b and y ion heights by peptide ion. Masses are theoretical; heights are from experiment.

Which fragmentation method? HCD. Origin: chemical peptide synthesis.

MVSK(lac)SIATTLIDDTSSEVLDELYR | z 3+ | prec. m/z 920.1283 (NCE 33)
175.119 100 y1
231.116 26 b2
338.182 35 y2
451.266 28 y3
580.309 68 y4
695.336 62 y5
808.420 99 y6
907.488 61 y7
1036.531 50 y8
1123.563 58 y9
1210.595 74 y10
1541.697 36 y13

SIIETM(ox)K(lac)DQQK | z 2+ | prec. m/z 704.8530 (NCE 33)
147.113 19 y1
201.123 100 b2
275.171 9 y2
314.207 21 b3
403.230 15 y3
433.208 3 y6(2+)
443.250 6 b4
483.732 16 y7(2+)
518.257 32 y4
544.298 2 b5
604.795 5 y9(2+)
661.337 5 y10(2+)
691.333 2 b6
718.373 35 y5
865.408 27 y6
966.456 78 y7
1095.499 66 y8
1208.583 40 y9

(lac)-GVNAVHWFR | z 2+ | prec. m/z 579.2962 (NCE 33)
175.119 100 y1
229.118 54 b2
322.187 17 y2
323.166 12 y4(2+)
343.161 29 b3
372.701 5 y5(2+)
408.219 12 y6(2+)
414.198 29 b4
465.241 15 y7(2+)
508.267 15 y3
645.326 77 y4
650.326 7 b6
744.394 29 y5
815.431 29 y6
929.474 27 y7

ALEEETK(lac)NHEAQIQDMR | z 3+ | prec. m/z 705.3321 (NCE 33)
175.119 46 y1
185.128 59 b2
306.159 100 y2
314.171 15 b3
421.186 7 y3
549.245 28 y4
564.267 12 y9(2+)
621.288 8 y10(2+)
662.329 28 y5
721.346 13 y11(2+)
771.870 33 y12(2+)
790.388 15 y6
836.391 25 y13(2+)
861.425 39 y7
900.913 43 y14(2+)
965.434 40 y15(2+)
990.467 38 y8
1127.526 24 y9
1241.569 28 y10

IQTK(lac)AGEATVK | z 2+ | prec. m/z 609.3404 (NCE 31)
147.113 24 y1
242.150 63 b2
246.181 9 y2
338.187 3 y7(2+)
343.198 9 b3
347.229 9 y3
400.711 1 b7(2+)
418.266 15 y4
436.230 3 b8(2+)
438.245 5 y8(2+)
488.769 18 y9(2+)
536.288 3 b10(2+)
547.309 6 y5
552.798 8 y10(2+)
604.330 39 y6
614.351 2 b5
675.367 60 y7
871.452 1 b8
875.483 26 y8
972.500 15 b9
976.531 100 y9
1104.589 4 y10

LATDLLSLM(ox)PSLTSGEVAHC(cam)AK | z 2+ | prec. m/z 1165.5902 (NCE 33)
185.128 25 b2
401.203 100 b4
514.287 67 b5
714.403 34 b7

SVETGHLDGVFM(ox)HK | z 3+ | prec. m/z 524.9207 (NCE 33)
147.113 34 y1
187.108 100 b2
284.172 51 y2
316.150 3 b3
425.200 3 y7(2+)
431.207 12 y3
550.271 43 y9(2+)
578.276 35 y4
578.782 30 y10(2+)
629.306 47 y11(2+)
677.344 7 y5
693.827 83 y12(2+)
734.365 46 y6
743.361 4 y13(2+)
849.392 62 y7
896.411 6 b9
962.476 57 y8
995.479 3 b10
1099.535 4 y9
1156.557 4 y10

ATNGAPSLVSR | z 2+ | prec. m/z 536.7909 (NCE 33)
173.092 7 b2
175.119 8 y1
262.151 3 y2
287.135 1 b3
329.698 10 y6(2+)
344.156 6 b4
361.219 3 y3
365.216 1 y7(2+)
415.194 2 b5
450.749 1 y9(2+)
474.303 2 y4
561.336 4 y5
599.278 1 b7
658.388 100 y6
729.425 8 y7
786.447 19 y8
900.490 20 y9
1001.537 1 y10

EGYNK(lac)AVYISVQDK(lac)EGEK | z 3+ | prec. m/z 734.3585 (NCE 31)
147.113 97 y1
187.071 27 b2
276.155 14 y2
331.671 4 y5(2+)
332.650 5 b5(2+)
333.177 13 y3
368.169 14 b6(2+)
389.185 6 y6(2+)
462.219 31 y4
464.178 9 b4
502.748 20 y8(2+)
546.264 17 y9(2+)
602.806 2 y10(2+)
662.336 31 y5
664.294 3 b5
777.362 43 y6
834.399 89 b7
870.428 4 b14(2+)
905.421 62 y7
926.470 1 y15(2+)
963.460 10 b16(2+)
997.463 20 b8
1004.490 30 y8
1091.521 100 y9
1110.547 13 b9
1204.606 6 y10

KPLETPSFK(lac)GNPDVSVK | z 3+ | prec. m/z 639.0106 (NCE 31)
147.113 39 y1
226.155 1 b2
246.181 100 y2
322.684 4 y6(2+)
333.213 5 y3
339.239 8 b3
377.211 4 b7(2+)
432.282 9 y4
468.282 5 b4
508.275 5 y9(2+)
547.309 2 y5
550.803 8 b9(2+)
569.329 6 b5
636.335 1 b11(2+)
644.361 15 y6
673.851 1 y12(2+)
742.375 1 b13(2+)
753.414 9 b7
758.404 5 y7
791.909 1 b14(2+)
815.426 23 y8
900.483 8 b8
1015.542 4 y9
1100.599 1 b9
1157.620 1 b10
1271.663 2 b11